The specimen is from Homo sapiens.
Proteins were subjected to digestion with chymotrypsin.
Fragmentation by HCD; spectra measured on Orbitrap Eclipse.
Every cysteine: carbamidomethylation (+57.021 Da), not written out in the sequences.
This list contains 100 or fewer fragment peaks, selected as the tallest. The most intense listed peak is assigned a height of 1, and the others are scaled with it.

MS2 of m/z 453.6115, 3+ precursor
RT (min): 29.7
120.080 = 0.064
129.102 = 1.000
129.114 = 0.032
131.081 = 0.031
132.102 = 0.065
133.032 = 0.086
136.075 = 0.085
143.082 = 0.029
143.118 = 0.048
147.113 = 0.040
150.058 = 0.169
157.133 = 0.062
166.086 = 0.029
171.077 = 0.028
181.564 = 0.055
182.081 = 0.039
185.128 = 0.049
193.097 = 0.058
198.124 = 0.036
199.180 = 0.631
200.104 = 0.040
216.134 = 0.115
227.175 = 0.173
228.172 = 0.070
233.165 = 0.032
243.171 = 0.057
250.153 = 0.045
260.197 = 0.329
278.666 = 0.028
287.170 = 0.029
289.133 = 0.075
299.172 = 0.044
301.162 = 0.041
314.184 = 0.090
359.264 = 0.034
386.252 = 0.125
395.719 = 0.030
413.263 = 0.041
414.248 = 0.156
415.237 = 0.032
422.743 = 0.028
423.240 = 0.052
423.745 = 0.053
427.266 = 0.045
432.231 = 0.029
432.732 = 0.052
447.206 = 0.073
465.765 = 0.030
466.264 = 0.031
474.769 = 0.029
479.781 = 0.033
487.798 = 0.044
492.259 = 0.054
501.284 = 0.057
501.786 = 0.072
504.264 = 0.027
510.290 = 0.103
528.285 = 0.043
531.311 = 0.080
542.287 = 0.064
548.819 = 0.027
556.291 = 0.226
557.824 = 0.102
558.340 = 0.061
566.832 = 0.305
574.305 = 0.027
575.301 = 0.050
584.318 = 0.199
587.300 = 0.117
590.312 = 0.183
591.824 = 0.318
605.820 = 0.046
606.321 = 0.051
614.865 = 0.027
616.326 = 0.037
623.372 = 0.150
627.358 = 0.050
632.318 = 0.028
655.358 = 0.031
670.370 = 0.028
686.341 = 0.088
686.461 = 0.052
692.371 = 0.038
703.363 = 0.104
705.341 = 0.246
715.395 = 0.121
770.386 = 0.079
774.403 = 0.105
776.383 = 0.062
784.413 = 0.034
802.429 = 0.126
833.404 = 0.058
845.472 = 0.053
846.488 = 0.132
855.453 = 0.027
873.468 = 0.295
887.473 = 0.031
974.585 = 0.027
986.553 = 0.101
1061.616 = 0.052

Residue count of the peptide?
The peptide is 13 residues long.

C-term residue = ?
L/I, leucine or isoleucine.

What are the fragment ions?
132.10 y1+ | 260.20 y2+ | 359.26 y3+ | 686.46 y7+ | 846.49 y8+ | 423.75 y8++ | 974.59 y9+ | 487.80 y9++ | 1061.62 y10+ | 531.31 y10++ | 566.83 y11++ | 623.37 y12++ | 227.18 b2+ | 243.17 y2-NH3+ | 415.24 y8-NH3++ | 557.82 y11-H2O++ | 614.87 y12-NH3++ | 655.36 b6-H2O+ | 199.18 a2+ | 200.10 int GAA | 287.17 int ASK | 299.17 int GAAV | 447.21 int ASKC | 504.26 int SKCK

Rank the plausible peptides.
* LLASKCKGAAVKL [99%]